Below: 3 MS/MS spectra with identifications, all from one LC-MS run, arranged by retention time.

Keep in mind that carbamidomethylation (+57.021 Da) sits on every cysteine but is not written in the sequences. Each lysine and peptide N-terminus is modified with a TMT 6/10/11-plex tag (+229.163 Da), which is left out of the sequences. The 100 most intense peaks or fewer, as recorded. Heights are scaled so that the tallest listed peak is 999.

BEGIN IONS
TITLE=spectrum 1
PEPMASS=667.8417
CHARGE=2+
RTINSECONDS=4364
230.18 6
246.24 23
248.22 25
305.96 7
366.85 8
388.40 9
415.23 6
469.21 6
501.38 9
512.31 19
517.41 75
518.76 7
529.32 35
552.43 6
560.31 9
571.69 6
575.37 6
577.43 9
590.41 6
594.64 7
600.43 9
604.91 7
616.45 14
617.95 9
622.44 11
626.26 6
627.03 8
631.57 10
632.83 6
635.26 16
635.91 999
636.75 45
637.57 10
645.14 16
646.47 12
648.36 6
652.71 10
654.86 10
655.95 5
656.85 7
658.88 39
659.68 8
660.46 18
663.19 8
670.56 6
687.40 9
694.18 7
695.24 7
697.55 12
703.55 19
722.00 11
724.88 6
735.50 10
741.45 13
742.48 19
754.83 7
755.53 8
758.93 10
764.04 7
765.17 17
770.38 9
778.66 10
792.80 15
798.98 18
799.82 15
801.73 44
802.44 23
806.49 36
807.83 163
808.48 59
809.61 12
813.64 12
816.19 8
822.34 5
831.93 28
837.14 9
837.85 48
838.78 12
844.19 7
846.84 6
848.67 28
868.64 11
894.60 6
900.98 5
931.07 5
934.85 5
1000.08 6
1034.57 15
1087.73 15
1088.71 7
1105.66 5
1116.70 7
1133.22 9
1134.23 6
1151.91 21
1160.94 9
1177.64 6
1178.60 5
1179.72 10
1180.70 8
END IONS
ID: ASLM(ox)SAPPCR
Certainty: 90%
Calculated mass: 1333.6685 Da | Precursor mass error: +0.2 ppm | Share of listed intensity explained: 4% | Bond coverage: 1 of 9 | Source protein: Myoferlin (Myof, Q69ZN7) | Observed mass: 1333.669 Da
Identified fragments:
- y4+, 529.32
- precursor-H2O++, 658.88
- b6+, 806.49

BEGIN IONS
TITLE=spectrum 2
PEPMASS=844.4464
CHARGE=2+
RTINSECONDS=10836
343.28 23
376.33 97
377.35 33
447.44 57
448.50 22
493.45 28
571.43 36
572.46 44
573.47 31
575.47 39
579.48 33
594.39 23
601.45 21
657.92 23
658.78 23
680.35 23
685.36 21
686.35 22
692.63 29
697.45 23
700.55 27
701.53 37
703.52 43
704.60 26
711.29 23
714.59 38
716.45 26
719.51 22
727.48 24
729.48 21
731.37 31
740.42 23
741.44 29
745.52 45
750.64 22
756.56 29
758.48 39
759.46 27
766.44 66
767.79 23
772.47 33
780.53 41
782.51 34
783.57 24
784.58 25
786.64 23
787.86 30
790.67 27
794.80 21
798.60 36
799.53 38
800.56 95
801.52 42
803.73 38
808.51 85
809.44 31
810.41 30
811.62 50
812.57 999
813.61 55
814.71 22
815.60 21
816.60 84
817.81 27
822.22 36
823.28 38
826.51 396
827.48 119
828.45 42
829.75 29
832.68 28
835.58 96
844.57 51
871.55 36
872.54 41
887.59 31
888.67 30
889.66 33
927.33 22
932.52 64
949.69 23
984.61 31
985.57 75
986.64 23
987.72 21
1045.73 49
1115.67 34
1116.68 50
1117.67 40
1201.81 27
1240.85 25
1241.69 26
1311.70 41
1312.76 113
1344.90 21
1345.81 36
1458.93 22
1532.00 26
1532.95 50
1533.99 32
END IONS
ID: NVQSSYM(ox)WAK
Certainty: 90%
Calculated mass: 1686.8805 Da | Precursor mass error: -1.3 ppm | Share of listed intensity explained: 12% | Bond coverage: 6 of 9 | Source protein: KIAA0319 (D130043K22Rik, Q3UFC3) | Observed mass: 1686.878 Da
Identified fragments:
- y1+, 376.33
- y1+ isotope, 377.35
- y2+, 447.44
- y2+ isotope, 448.50
- b3+, 571.43
- b5-H2O+, 727.48
- b5+, 745.52
- y4+, 780.53
- precursor-H2O++, 835.58
- b8+, 1241.69
- b9+, 1312.76
- y9+, 1344.90

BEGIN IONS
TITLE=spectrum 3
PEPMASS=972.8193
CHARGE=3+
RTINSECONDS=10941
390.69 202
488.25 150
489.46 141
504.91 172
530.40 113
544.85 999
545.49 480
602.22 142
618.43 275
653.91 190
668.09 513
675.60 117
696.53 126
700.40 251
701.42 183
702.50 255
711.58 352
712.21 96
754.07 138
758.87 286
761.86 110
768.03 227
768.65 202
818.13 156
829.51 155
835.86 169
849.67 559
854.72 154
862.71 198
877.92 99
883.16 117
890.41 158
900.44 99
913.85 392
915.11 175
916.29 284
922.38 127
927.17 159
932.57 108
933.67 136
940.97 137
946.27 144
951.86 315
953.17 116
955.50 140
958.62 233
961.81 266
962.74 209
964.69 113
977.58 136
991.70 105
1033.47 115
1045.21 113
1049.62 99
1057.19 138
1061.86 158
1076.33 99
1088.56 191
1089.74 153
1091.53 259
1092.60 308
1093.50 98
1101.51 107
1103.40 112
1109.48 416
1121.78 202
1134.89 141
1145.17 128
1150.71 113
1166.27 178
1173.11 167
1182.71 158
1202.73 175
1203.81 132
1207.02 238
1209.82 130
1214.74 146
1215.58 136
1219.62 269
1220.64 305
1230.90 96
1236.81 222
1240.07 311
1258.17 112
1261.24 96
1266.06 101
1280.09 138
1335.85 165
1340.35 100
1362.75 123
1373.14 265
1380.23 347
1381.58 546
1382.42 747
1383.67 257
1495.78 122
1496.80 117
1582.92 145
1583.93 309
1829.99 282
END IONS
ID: EEQKDFVSLYQDFENFYTR
Certainty: 99%
Calculated mass: 2915.4383 Da | Precursor mass error: -0.8 ppm | Share of listed intensity explained: 34% | Bond coverage: 12 of 18 | Source protein: Serine palmitoyltransferase 2 (Sptlc2, P97363) | Observed mass: 2915.436 Da
Identified fragments:
- b2+, 488.25
- b5++, 544.85
- b6++, 618.43
- b7++, 668.09
- y5+, 700.40
- b8++, 711.58
- b9++ or y16+++, 768.03
- y6+, 829.51
- b10++, 849.67
- b11++, 913.85
- y14++, 915.11
- b5+, 1088.56
- b5+ isotope, 1089.74
- y8+, 1091.53
- b14++, 1109.48
- b15++, 1166.27
- y9+, 1219.62
- b16++, 1240.07
- y10+, 1382.42
- y11+, 1495.78
- y11+ isotope, 1496.80
- y12+, 1582.92

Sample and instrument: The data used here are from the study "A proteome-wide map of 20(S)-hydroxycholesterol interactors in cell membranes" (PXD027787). The origin of the sample is Mus musculus. Biotinylated probe pulldowns from NIH3T3 cell lysates; on-bead reduction, alkylation and trypsin digestion; C18 stage-tip desalting; TMT6/TMT10 labelling or label-free; Orbitrap Eclipse with real-time search and Q Exactive HF. Sample conditions: strain: NIH3T3; material: cell lysate; extract: biotinylated 20(S)-hydroxycholesterol probe pulldown; method: TMT10plex labelling, real-time search. The protease used was trypsin. The method of fragmentation was CID. Fragment m/z values are accurate only to about 0.5.